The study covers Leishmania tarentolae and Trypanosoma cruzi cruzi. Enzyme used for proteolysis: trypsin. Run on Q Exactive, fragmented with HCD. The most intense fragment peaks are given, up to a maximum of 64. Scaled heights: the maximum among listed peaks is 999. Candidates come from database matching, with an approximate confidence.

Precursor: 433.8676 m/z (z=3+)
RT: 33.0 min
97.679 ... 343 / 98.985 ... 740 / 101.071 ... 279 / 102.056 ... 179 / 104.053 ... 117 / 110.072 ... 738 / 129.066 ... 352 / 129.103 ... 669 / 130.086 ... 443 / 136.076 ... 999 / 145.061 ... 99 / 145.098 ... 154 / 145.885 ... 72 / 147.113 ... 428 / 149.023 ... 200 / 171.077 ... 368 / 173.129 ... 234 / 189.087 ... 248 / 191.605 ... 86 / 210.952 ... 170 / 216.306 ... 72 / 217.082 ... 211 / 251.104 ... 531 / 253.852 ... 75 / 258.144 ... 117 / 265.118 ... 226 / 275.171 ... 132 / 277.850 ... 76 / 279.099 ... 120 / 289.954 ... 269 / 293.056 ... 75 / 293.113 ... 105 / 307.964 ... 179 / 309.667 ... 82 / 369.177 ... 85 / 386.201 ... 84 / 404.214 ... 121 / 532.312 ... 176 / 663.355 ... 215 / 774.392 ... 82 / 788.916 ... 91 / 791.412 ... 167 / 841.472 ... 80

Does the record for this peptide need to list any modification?
None to report.

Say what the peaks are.
y1 147.113; y2 275.171; y3 404.214; y4 532.312; y5 663.355; y6 791.412; b2 217.082; y1-H2O 129.103; y1-NH3 130.086; y2-NH3 258.144; y3-H2O 386.201; y6-NH3 774.392; a2 189.087; immonium Q 101.071; immonium E 102.056; immonium M 104.053; immonium Y 136.076

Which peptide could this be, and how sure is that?
TDYEQMKEQK (99%)

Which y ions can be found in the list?
y1, y2, y3, y4, y5 and y6.

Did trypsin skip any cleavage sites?
The chain stayed uncut after K7, which makes 1.

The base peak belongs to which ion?
m/z 136.076 corresponds to immonium Y, i.e. the immonium ion of tyrosine.

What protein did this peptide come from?
Pentacotripeptide-repeat region of PRORP domain-containing protein (LtaPh_2017200, A0A640KET7, Leishmania tarentolae), residues 440 to 449.